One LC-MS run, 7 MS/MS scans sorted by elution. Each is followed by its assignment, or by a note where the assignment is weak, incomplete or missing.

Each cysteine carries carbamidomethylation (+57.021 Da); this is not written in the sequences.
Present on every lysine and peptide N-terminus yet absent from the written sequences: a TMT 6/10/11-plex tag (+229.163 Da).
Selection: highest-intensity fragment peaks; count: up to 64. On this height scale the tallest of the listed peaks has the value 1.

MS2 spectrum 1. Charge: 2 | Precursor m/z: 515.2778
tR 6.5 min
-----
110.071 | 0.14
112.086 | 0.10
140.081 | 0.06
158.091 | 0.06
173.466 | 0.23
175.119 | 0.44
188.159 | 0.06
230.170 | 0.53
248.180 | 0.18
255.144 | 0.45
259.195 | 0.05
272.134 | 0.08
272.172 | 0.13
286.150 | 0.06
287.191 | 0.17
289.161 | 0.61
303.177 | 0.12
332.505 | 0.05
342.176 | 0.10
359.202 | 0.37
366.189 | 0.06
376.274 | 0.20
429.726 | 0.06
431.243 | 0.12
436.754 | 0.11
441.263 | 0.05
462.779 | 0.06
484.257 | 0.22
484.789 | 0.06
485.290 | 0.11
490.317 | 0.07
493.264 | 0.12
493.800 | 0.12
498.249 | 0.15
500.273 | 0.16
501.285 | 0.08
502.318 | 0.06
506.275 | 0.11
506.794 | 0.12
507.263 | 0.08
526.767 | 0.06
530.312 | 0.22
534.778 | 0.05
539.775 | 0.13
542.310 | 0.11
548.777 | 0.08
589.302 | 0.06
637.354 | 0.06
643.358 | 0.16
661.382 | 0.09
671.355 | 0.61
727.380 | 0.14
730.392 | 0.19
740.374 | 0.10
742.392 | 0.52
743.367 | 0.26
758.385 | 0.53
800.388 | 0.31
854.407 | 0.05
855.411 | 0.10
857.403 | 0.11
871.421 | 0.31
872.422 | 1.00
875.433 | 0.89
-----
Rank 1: GPGTESPR (0.85)
Elemental formula: C40[13C]4H73N12[15N]O15 | Bonds covered: 6 of 7
Annotated peaks: 112.086 = immonium R-NH3, 158.091 = y1-NH3, 175.119 = y1, 230.170 = cleaved tag, 255.144 = y2-NH3, 259.195 = a1, 272.172 = y2, 287.191 = b1, 342.176 = y3-NH3, 359.202 = y3, 441.263 = b3, 506.275 = precursor-H2O²⁺, 542.310 = b4, 643.358 = a5, 671.355 = b5, 730.392 = a6, 740.374 = b6-H2O, 743.367 = y7, 758.385 = b6

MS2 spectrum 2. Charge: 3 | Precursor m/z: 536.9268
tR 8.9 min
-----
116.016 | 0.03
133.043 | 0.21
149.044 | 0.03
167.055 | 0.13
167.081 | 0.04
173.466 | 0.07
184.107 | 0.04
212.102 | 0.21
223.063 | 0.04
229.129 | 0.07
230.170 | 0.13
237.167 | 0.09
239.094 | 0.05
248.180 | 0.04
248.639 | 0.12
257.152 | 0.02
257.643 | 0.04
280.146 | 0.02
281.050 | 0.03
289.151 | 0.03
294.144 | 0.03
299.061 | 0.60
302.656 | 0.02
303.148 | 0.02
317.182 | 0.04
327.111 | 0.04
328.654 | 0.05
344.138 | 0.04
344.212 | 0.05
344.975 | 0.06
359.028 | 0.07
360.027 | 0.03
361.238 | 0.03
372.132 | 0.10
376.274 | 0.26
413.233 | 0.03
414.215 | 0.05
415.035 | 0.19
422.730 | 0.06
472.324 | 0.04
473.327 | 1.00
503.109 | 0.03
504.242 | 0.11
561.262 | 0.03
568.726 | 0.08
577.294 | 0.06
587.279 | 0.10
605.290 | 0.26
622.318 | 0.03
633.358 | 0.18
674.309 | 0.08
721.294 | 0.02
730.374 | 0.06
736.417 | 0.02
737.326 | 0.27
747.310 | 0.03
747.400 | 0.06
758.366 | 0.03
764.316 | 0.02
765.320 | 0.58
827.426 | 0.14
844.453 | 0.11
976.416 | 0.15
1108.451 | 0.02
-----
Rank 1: not identified

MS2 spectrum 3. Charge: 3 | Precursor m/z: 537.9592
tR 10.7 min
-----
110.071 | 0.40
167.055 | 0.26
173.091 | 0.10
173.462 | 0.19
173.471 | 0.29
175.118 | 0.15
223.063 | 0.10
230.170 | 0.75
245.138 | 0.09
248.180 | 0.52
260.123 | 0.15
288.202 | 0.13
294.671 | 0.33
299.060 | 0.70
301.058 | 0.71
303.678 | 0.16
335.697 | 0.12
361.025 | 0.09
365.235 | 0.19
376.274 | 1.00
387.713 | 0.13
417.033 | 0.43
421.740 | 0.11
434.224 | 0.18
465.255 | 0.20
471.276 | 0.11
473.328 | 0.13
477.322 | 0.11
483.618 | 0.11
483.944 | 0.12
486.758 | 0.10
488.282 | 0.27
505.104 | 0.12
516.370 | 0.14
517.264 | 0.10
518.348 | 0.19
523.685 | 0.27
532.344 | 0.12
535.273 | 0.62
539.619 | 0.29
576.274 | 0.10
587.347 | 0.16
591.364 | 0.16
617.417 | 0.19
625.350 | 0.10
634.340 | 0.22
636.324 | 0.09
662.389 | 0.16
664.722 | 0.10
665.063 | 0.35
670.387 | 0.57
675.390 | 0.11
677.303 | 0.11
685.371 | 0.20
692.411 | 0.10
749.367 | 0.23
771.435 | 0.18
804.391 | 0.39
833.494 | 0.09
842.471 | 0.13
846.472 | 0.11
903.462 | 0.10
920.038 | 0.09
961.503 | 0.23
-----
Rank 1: no confident match

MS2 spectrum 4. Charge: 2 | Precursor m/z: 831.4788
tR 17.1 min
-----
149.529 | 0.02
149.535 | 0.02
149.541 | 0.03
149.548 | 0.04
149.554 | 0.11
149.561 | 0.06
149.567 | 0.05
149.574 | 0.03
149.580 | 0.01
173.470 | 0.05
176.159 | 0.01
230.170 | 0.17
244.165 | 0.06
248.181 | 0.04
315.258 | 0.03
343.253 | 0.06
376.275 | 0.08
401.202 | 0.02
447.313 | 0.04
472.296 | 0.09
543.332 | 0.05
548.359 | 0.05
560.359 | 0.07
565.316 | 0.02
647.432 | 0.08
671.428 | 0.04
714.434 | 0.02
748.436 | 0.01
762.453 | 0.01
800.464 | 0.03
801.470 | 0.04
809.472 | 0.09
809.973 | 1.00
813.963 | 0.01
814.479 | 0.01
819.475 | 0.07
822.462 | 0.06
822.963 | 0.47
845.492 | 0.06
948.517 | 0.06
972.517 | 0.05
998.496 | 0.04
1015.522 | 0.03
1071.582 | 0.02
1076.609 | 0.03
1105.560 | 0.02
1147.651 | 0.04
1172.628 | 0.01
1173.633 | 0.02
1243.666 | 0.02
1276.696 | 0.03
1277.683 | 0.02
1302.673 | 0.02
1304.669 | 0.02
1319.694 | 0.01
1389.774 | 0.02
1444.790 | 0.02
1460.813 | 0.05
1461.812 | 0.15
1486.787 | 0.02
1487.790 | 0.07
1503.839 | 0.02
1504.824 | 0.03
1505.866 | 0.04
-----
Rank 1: no confident match

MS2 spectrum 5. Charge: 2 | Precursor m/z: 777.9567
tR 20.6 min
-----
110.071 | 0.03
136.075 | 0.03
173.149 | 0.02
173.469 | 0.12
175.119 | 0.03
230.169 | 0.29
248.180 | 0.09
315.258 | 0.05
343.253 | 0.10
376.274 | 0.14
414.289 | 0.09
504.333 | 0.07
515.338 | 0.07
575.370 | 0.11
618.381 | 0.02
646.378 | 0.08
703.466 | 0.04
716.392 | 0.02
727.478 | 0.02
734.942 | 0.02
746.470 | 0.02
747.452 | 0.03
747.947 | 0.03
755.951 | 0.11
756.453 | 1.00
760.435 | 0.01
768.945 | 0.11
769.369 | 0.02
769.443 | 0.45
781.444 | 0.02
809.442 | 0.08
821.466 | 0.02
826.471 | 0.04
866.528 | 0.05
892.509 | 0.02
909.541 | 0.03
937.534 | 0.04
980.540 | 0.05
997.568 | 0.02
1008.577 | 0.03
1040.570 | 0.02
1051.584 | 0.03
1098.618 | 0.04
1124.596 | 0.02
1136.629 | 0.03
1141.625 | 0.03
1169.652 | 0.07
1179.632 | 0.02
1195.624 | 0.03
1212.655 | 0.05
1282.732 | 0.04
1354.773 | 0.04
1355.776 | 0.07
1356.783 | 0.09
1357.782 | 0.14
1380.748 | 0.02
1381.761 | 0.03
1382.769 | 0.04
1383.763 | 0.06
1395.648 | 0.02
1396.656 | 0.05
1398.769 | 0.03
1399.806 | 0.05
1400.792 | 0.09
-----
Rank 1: IAEHTRNQK (0.75)
Annotated peaks: 110.071 = immonium H, 230.169 = cleaved tag, 315.258 = a1, 343.253 = b1, 376.274 = y1, 414.289 = b2, 504.333 = y2, 515.338 = a3, 618.381 = y3, 768.945 = precursor-H2O²⁺, 769.443 = precursor-NH3²⁺, 781.444 = b5, 909.541 = a6, 937.534 = b6, 1051.584 = b7, 1124.596 = y7-NH3, 1141.625 = y7, 1179.632 = b8, 1195.624 = y8-NH3, 1212.655 = y8

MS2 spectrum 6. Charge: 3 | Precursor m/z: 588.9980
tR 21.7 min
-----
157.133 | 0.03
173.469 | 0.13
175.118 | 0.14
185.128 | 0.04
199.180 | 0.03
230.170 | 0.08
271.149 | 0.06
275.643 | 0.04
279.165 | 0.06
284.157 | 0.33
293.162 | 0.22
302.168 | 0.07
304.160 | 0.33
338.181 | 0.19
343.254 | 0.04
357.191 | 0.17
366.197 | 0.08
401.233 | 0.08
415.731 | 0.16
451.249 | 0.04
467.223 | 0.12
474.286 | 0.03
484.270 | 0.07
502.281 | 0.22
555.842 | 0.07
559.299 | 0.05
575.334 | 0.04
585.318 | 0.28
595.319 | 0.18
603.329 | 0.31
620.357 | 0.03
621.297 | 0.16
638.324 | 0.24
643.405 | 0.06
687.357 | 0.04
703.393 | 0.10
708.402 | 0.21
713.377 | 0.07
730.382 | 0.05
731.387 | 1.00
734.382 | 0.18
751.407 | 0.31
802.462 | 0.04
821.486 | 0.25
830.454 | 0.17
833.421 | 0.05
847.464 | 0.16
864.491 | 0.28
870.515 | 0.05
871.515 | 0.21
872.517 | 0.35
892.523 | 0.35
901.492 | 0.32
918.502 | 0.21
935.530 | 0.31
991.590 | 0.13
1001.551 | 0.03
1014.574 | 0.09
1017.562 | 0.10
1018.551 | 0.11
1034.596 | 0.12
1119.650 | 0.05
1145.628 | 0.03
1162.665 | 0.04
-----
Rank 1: none found

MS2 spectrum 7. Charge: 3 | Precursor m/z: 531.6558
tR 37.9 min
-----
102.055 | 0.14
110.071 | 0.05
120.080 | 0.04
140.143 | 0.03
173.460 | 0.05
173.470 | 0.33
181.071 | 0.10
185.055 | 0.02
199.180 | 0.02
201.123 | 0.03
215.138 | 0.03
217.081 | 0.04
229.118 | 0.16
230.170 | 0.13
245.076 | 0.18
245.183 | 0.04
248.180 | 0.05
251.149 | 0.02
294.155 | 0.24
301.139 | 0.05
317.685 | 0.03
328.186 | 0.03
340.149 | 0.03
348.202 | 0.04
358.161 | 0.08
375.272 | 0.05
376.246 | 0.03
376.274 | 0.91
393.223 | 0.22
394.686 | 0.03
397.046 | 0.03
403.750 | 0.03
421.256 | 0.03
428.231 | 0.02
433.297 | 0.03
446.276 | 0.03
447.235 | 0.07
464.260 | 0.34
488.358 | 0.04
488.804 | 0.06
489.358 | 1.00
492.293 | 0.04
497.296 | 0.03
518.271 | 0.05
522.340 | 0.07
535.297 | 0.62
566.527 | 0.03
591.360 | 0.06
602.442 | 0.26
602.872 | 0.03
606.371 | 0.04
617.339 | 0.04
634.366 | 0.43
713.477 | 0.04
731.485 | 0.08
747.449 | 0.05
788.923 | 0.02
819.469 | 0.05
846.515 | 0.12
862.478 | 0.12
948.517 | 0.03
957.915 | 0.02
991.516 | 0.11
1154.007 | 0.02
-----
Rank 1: KCDEIIK (0.55)
Annotated peaks: 102.055 = immonium E, 230.170 = cleaved tag, 245.183 = y2²⁺, 340.149 = int(DEI-H2O), 358.161 = int(DEI), 376.274 = y1, 489.358 = y2, 602.442 = y3, 713.477 = y4-H2O, 731.485 = y4, 747.449 = b2, 846.515 = y5, 862.478 = b3, 991.516 = b4

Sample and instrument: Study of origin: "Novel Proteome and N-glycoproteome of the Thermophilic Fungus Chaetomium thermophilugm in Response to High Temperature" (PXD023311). The specimen is from Thermochaetoides thermophila. Sample conditions: strain: CGMCC 3.17990; material: mycelium; medium: CCM medium; time: 3 days growth; temperature: 30, 50 and 55 °C mixed in one TMT set; fraction: 6. The proteins had been digested by trypsin. Acquired on Q Exactive Plus with HCD.